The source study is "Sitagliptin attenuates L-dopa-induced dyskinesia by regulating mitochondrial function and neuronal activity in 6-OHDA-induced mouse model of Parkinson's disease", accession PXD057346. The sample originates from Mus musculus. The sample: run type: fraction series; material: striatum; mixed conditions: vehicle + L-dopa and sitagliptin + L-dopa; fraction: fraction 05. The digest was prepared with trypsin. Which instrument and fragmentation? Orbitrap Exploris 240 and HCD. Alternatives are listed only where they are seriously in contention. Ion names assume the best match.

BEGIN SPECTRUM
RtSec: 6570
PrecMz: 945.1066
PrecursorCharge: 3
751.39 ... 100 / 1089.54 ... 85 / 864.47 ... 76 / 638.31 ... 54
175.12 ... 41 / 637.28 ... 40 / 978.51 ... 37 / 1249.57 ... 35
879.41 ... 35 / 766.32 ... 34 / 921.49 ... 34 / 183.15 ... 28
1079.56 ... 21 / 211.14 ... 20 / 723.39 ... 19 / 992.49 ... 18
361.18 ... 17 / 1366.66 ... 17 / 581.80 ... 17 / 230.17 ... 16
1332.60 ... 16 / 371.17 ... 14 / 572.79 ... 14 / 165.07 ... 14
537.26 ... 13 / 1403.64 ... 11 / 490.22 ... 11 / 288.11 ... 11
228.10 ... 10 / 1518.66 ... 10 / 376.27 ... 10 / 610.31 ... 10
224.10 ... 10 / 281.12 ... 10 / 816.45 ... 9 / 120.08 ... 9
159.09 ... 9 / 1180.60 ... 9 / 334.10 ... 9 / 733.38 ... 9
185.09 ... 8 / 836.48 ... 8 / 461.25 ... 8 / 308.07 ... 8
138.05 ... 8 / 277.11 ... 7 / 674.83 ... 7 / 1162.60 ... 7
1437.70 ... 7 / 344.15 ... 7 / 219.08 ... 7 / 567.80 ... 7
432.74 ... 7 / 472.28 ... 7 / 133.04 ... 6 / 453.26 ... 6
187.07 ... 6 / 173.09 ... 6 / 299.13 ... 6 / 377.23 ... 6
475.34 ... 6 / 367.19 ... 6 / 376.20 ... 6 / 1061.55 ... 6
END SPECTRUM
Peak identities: {"175.12": "y1 +R", "361.18": "y3 +AD", "490.22": "y4 +E", "637.28": "y5 +F", "766.32": "y6 +E", "879.41": "y7 +L", "992.49": "y8 +I", "1089.54": "y9 +P", "1249.57": "y10 +C[Carbamidomethyl]", "377.23": "b1 +[TMT6plex]-F", "537.26": "b2 +C[Carbamidomethyl]", "638.31": "b3 +T", "751.39": "b4 +L", "864.47": "b5 +L", "921.49": "b6 +G", "978.51": "b7 +G", "1079.56": "b8 +T", "1180.60": "b9 +T", "1366.66": "b11 +AD", "1437.70": "b12 +A", "344.15": "y3-NH3", "1332.60": "y11-CH4SO", "1403.64": "y12-CH4SO", "1518.66": "y13-CH4SO", "733.38": "b4-H2O", "1061.55": "b8-H2O", "1162.60": "b9-H2O", "610.31": "a3", "723.39": "a4", "836.48": "a5", "173.09": "int TA", "183.15": "int PI-CO", "187.07": "int AD", "211.14": "int PI", "219.08": "int AM[Oxidation]", "277.11": "int EF", "288.11": "int TAD", "308.07": "int M[Oxidation]C[Carbamidomethyl]", "334.10": "int DAM[Oxidation]", "371.17": "int C[Carbamidomethyl]PI", "453.26": "int PILE", "120.08": "immonium F", "133.04": "immonium C(cam)", "230.17": "tag ion"}
Candidate sequences:
1) [TMT6plex]-FC[Carbamidomethyl]TLLGGTTADAM[Oxidation]C[Carbamidomethyl]PILEFEADR (confidence 99%)
Modified residues: a TMT 6/10/11-plex tag on the N-terminus, carbamidomethylation on C2, oxidation on M13 and carbamidomethylation on C14 | Calculated monoisotopic mass: 2832.3335 Da | Precursor mass error: -12.5 ppm | Share of listed intensity explained: 84% | Cleavages seen: 20 of 22 | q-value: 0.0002 | Source protein: V-type proton ATPase subunit d 1 (Atp6v0d1, P51863) | Position in protein: 196-218 | Species: Mus musculus | Order taken from the database: A10-D11, A21-D22